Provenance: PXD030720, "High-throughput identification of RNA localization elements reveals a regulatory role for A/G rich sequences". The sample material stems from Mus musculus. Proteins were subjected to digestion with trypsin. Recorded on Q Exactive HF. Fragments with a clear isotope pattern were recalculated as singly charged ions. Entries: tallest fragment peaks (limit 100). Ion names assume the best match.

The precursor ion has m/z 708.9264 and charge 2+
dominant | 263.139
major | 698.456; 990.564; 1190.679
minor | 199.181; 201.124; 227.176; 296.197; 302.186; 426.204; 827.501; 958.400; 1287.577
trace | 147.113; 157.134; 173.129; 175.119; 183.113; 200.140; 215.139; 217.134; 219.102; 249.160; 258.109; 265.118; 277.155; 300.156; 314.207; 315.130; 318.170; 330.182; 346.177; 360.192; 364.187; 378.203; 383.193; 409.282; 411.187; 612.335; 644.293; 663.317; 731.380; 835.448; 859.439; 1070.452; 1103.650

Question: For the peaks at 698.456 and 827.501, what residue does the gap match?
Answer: Subtraction gives 129.045, which matches the residue mass of glutamate (E) (129.043).

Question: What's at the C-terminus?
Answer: R, arginine.

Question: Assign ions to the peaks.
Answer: 175.119 y1 +R, 698.456 y6, 827.501 y7 +E, 990.564 y8 +Y, 1103.650 y9 +L, 1190.679 y10 +S, 227.176 b2 +LI, 314.207 b3 +S, 296.197 b3-H2O, 409.282 b4-H2O, 199.181 a2, 173.129 int. IS-CO, 183.113 int. IS-H2O, 201.124 int. IS, 249.160 int. LY-CO, 277.155 int. LY, 346.177 int. SLY-H2O, 364.187 int. SLY

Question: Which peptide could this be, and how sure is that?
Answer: LISLYEPLLSLR
Reliability: 0.99

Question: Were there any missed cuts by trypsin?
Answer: No site was missed.

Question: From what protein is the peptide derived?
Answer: Nucleolus and neural progenitor protein (Nepro, Q8R2U2), residues 194 to 205.

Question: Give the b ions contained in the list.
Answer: b2 and b3.

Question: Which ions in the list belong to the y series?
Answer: y1, y6, y7, y8, y9 and y10.